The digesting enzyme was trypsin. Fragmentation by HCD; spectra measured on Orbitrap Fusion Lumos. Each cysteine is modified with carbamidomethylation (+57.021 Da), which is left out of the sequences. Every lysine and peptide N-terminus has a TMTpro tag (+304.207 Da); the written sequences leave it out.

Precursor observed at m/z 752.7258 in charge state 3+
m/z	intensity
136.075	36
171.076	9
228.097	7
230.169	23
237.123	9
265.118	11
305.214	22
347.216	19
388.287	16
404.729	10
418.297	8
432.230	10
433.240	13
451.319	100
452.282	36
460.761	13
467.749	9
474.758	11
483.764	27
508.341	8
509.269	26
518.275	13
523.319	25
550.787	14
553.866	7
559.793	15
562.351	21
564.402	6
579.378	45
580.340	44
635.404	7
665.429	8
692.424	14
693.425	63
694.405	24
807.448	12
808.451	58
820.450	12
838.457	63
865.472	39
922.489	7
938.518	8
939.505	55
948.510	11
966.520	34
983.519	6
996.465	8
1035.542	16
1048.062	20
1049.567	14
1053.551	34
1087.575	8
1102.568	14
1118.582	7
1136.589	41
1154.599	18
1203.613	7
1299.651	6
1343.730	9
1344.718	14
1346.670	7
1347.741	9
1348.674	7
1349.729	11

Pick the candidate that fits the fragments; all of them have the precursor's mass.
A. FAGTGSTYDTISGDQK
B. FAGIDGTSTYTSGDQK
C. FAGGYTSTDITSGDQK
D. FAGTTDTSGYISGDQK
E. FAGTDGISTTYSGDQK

Answer: B

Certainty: confident
Fragment matches: 136.075: imm. Y, 237.123: internal-TY-CO, 265.118: internal-TY, 305.214: whole tag, 451.319: y1, 452.282: b1, 523.319: b2, 562.351: y2-NH3, 579.378: y2, 580.340: b3, 665.429: a4, 693.425: b4, 694.405: y3, 808.451: b5, 820.450: y5-H2O, 838.457: y5, 865.472: b6, 938.518: a7, 939.505: y6, 948.510: b7-H2O, 966.520: b7, 1035.542: b8-H2O, 1053.551: b8, 1102.568: y7, 1136.589: b9-H2O, 1154.599: b9, 1203.613: y8, 1299.651: b10-H2O